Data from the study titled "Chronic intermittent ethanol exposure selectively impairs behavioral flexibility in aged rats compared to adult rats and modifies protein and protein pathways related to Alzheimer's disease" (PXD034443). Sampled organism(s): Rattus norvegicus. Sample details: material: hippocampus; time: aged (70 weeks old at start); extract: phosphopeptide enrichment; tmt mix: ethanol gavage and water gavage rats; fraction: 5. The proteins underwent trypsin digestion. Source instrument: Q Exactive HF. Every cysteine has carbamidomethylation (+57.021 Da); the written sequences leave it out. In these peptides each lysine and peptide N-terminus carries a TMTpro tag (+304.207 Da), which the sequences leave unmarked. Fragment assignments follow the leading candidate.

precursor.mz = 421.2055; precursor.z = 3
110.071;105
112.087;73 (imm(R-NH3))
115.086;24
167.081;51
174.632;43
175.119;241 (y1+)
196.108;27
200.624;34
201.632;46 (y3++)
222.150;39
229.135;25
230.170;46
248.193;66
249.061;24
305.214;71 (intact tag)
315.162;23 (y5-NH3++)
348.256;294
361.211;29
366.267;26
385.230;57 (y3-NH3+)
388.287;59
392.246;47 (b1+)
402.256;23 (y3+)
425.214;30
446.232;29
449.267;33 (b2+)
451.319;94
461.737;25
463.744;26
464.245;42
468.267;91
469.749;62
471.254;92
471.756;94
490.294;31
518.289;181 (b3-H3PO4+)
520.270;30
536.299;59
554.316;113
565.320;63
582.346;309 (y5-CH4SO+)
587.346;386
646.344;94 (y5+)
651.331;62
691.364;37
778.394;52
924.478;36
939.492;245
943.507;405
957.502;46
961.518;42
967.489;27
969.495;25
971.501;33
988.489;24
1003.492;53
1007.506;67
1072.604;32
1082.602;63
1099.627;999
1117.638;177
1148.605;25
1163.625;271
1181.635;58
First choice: SGS(ph)PM(ox)ARR
Chance of being right: 90%
Modifications: phosphorylation on S3 and oxidation on M5
Formula: C41[13C]7H86N15[15N]2O18PS
Monoisotopic mass: 1260.5971 Da
Mass error: -1.9 ppm
Backbone bonds with an ion: 5 of 7
Source protein: Myelin basic protein (Mbp, P02688)
Protein positions: 188-195
Protein's organism: Rattus norvegicus
Neutral mass: 1260.595 Da
Stretches of unproven order: P4-M5, A6-R7